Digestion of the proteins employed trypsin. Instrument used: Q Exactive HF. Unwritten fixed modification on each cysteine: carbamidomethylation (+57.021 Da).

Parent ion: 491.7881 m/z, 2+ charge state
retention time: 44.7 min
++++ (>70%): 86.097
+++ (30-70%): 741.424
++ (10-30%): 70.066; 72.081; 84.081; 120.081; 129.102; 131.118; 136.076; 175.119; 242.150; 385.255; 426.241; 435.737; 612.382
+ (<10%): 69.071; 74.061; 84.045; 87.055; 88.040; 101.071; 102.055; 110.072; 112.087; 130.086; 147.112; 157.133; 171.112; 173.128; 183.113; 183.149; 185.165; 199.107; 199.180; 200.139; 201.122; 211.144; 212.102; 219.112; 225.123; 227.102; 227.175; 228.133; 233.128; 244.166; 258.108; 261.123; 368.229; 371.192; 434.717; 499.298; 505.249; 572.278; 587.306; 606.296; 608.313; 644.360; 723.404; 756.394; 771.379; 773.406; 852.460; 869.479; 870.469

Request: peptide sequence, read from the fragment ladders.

Precursor record: m/z 491.7881 | charge 2+ | neutral mass 981.562 Da.

Take water plus a proton (19.018) as the start and read the y series from the C-terminus:
y1 175.119: +156.101 = R
y3 385.255: +210.136 = perhaps L/I + P (order unknown)
y4 499.298: +114.043 = N
y5 612.382: +113.084 = L/I
y6 741.424: +129.042 = E
y7 869.479: +128.055 = Q
Last y -> MH+ (whole peptide): 113.09 = L/I

b series, reading in from the N-terminus, initial value a proton (1.007):
b2 242.150: +241.143 = perhaps L/I + Q (order unknown)
b3 371.192: +129.042 = E

These singly charged ions give only part of the sequence: LQELN[210.136 Da]R. L = Leu or Ile.

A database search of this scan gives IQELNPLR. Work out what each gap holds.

210.136 = PL (calculated 210.137)
Total: 981.561 Da calculated, 981.562 Da from the precursor.

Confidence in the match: secure
Ions assigned:
70.066 → imm. P
84.045 → imm. E-H2O
86.097 → imm. L/I
87.055 → imm. N
101.071 → imm. Q
102.055 → imm. E
112.087 → imm. R-NH3
175.119 → y1
183.149 → int(PL-CO)
200.139 → int(LN-CO)
211.144 → int(PL)
212.102 → int(NP)
225.123 → b2-NH3
228.133 → int(LN)
242.150 → b2
258.108 → int(QE)
368.229 → y3-NH3
371.192 → b3
385.255 → y3
426.241 → y7-H2O 2+
499.298 → y4
612.382 → y5
741.424 → y6
852.460 → y7-NH3
869.479 → y7